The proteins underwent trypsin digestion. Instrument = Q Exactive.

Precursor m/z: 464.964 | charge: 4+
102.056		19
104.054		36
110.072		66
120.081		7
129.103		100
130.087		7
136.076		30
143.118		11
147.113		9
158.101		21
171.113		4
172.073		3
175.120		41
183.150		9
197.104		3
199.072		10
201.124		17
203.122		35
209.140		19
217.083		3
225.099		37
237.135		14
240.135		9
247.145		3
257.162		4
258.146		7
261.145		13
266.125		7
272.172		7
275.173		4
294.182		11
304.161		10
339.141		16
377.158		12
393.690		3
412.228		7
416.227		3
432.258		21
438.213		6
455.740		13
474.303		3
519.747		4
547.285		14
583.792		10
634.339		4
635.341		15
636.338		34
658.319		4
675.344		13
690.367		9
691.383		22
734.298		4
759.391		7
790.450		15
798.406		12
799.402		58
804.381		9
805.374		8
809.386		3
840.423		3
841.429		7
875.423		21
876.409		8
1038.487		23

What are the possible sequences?
MVEDSEKYAEQDKER (99%)

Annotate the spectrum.
102.06 E immonium, 104.05 M immonium, 136.08 Y immonium, 175.12 y1, 203.12 a2, 304.16 y2, 393.69 y6-H2O²⁺, 432.26 y3, 438.21 y7²⁺, 519.75 y8²⁺, 547.29 y4, 583.79 y9²⁺, 658.32 y5-NH3, 675.34 y5, 804.38 y6, 875.42 y7, 1038.49 y8